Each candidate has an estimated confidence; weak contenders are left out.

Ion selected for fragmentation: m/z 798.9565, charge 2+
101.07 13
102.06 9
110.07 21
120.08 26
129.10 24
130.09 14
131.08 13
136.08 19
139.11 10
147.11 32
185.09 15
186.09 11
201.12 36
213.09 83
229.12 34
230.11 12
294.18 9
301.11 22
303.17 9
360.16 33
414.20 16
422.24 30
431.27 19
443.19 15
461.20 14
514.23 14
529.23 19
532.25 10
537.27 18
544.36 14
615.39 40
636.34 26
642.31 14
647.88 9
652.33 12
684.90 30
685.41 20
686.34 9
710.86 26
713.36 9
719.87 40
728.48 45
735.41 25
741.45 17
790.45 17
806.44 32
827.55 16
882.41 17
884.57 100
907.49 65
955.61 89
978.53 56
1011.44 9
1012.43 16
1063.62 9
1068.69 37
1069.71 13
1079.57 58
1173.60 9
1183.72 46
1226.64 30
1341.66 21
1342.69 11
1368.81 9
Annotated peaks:
m/z 101.07: imm. Q
m/z 129.10: y(1)-18
m/z 130.09: y(1)-17
m/z 147.11: y(1)
m/z 186.09: int(GQ)
m/z 201.12: a(2)
m/z 229.12: b(2)
m/z 301.11: int(GQD)
m/z 414.20: b(4)
m/z 431.27: y(3)
m/z 529.23: b(5)
m/z 544.36: y(4)
m/z 615.39: y(5)
m/z 642.31: b(6)
m/z 647.88: y(12)-17(2+)
m/z 684.90: y(13)(2+)
m/z 728.48: y(6)
m/z 741.45: y(14)(2+)
m/z 790.45: precursor-17(2+)
m/z 827.55: y(7)
m/z 884.57: y(8)
m/z 955.61: y(9)
m/z 1068.69: y(10)
m/z 1183.72: y(11)
m/z 1368.81: y(13)
Plausible peptides: {"DLGQDLAGVIAIQRK": 0.99}
Modifications: none
Theoretical neutral mass: 1595.8995 Da
Mass error: -0.7 ppm
Share of listed intensity explained: 45%
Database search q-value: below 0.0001
Protein match: Spectrin beta chain, erythrocytic (Sptb, P15508)
Position in protein: 974-988
Protein's organism: Mus musculus
Measured neutral mass: 1595.898 Da
Order not fixed by the main ion series: G3-Q4, Q13-R14
Likely co-fragmented peptide: SAPDFTATAVVDGAFK (2+), giving y(2) 294.18, y(4) 422.24, y(5) 537.27, y(6) 636.34, y(7) 735.41, y(8) 806.44, y(9) 907.49, y(10) 978.53, y(11) 1079.57, y(12) 1226.64, y(13) 1341.66

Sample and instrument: The sample was sourced from Mus musculus. Experimental condition: strain: C57BL/10J; extract: SDS lysate, MED FASP LysC and trypsin digest. The proteins were cleaved with trypsin. MS/MS on Q Exactive HF, fragmentation by HCD.